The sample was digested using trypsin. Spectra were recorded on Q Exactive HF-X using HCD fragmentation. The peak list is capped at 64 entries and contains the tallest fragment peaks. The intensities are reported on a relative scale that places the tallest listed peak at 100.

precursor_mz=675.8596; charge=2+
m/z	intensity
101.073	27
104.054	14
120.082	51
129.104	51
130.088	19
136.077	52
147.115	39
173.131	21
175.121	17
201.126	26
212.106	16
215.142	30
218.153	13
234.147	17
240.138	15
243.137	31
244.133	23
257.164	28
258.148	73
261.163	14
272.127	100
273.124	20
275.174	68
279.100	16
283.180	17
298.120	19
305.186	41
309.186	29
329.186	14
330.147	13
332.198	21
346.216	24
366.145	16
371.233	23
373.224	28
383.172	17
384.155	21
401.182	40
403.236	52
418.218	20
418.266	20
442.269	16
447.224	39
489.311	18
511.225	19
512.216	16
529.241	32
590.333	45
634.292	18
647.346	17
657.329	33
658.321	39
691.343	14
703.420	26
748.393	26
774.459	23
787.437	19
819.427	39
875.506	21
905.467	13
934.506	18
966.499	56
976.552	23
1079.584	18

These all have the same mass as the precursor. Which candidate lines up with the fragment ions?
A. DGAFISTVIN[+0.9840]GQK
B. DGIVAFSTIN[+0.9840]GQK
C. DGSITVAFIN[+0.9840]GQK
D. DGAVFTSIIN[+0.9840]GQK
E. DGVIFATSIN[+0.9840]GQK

E. The matched b and y ions number 4 for A, 6 for B, 4 for C, 4 for D and 10 for E.

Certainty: 0.99
Matched peaks: 147.115 y1 +K | 275.174 y2 +Q | 332.198 y3 +G | 447.224 y4 +N[+0.9840] | 647.346 y6 +SI | 748.393 y7 +T | 819.427 y8 +A | 966.499 y9 +F | 1079.584 y10 +I | 272.127 b3 +DGV | 129.104 y1-H2O | 130.088 y1-NH3 | 257.164 y2-H2O | 258.148 y2-NH3 | 244.133 a3 | 101.073 Imm-Q | 120.082 Imm-F